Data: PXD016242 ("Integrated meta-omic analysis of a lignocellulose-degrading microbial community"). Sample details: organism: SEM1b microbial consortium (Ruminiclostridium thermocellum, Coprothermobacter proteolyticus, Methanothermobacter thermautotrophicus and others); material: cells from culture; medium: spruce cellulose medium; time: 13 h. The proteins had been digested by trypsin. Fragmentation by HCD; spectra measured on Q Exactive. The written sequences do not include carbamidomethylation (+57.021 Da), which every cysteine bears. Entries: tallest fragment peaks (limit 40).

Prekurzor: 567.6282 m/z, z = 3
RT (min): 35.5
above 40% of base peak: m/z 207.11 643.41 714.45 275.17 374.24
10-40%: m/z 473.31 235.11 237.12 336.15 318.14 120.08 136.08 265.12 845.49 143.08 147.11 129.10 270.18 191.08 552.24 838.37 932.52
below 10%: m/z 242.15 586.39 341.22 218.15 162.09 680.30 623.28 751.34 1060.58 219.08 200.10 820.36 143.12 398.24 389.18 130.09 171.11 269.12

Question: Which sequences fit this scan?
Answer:
#1 SFTYAAGASMAGIVVGAK - 99%

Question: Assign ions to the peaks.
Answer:
mz,ion
120.08,immonium F
129.10,y(1)-H2O
130.09,y(1)-NH3
136.08,immonium Y
143.08,internal-AA
143.12,internal-GI-CO
147.11,y(1)
171.11,internal-GI
191.08,internal-SM-CO
200.10,internal-AAG
207.11,a(2)
218.15,y(2)
219.08,internal-SM
235.11,b(2)
237.12,internal-TY-CO
242.15,internal-AGI
265.12,internal-TY
270.18,internal-GIV
275.17,y(3)
318.14,b(3)-H2O
336.15,b(3)
341.22,internal-AGIV
374.24,y(4)
473.31,y(5)
552.24,b(5)-H2O
586.39,y(6)
623.28,b(6)-H2O
643.41,y(7)
680.30,b(7)-H2O
714.45,y(8)
751.34,b(8)-H2O
838.37,b(9)-H2O
845.49,y(9)
932.52,y(10)
1060.58,y(12)